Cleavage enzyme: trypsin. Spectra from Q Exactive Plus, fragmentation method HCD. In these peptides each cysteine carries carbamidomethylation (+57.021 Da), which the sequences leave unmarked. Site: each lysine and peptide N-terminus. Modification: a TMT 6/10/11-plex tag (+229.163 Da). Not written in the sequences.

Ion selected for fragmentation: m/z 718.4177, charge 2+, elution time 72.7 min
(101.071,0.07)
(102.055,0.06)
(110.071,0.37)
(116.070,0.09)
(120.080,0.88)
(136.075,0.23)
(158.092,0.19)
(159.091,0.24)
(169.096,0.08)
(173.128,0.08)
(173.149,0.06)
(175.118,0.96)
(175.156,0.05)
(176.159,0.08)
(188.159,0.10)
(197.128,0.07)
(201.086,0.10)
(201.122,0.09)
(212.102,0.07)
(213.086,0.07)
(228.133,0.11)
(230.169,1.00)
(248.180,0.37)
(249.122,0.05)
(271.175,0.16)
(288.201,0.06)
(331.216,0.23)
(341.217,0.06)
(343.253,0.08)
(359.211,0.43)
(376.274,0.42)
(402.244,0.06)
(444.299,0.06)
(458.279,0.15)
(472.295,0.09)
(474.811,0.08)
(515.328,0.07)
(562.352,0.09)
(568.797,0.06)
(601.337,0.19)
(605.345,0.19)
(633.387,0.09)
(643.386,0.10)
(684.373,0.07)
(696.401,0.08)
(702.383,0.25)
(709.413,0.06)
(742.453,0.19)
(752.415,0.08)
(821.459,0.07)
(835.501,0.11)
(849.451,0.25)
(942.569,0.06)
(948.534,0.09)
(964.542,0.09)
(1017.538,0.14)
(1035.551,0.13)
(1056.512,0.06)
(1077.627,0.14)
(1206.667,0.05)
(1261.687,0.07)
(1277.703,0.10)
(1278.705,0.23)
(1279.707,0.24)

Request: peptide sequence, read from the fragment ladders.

Charge 2+ and m/z 718.4177 put the neutral mass of the precursor at 1434.821 Da.

y ladder, read from the C-terminal end, beginning with water plus a proton (19.018):
y1 175.118: +156.100 = R
y2 288.201: +113.083 = L/I
y(n) 835.501: +547.300 = a stretch that the mass alone does not identify
y(n) 964.542: +129.041 = E
y(n) 1077.627: +113.085 = L/I
From the last y ion up to MH+: 358.20 = E with the terminal +229.16

b series (read from the N-terminus; start 1.007, a proton):
b1 359.211: +358.204 = E with the terminal +229.16
b2 472.295: +113.084 = L/I
b3 601.337: +129.042 = E
b4 702.383: +101.046 = T
b5 849.451: +147.068 = F
b7 1035.551: +186.100 = a gap consistent with S + V
Delta (MH+ - H2O - last b): 382.27 = a stretch that the mass alone does not identify

Joining the ladders at b 1035.551 and y 288.201: 113.08 = L/I

From these steps alone: ELETF<186.100>LLR. Mass does not tell L from I, so L stands for either.

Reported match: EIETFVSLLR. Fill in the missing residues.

The gap of 186.100 is VS, calculated 186.100.
Whole peptide: calculated 1434.829 Da, measured 1434.821.

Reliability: very high
Matched peaks:
230.169,tag ion
175.118,y1
120.080,F immonium
359.211,b1
849.451,b5
702.383,b4
331.216,a1
601.337,b3
158.092,y1-NH3
271.175,y2-NH3
1017.538,b7-H2O
1077.627,y9
1035.551,b7
835.501,y7
201.122,SL internal
964.542,y8
472.295,b2
173.128,SL-CO internal
684.373,b4-H2O
821.459,a5
288.201,y2
102.055,E immonium
709.413,precursor-H2O²⁺
444.299,a2
249.122,TF internal